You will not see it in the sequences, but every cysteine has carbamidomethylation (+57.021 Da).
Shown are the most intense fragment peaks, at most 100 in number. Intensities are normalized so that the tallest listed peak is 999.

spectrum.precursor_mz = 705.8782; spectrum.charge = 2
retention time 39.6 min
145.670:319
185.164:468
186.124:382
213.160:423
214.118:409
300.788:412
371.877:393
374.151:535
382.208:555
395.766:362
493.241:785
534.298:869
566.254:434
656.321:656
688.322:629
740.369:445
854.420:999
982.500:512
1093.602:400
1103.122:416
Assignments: 656.321 [y6]; 854.420 [y8]; 213.160 [b2]; 185.164 [a2]
Sequences that fit: {"VLSEKPTPEGPEK": "90%"}
Chemical formula: C62H103N15O22 | Calculated mass: 1409.7402 Da | Mass error: +1.2 ppm | Matched intensity: 24% | Bond coverage: 3 of 12 | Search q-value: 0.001 | Observed mass: 1409.742 Da

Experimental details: The sample originates from Rattus norvegicus. Liver homogenized in sodium deoxycholate buffer, reduced/alkylated (TCEP, chloroacetamide), trypsin digested, SDB-RPS StageTip cleanup; nanoLC C18 120 min gradient, Q Exactive HF-X DDA top20 HCD positive mode; MaxQuant LFQ. The digestion used trypsin. MS/MS fragmentation: HCD.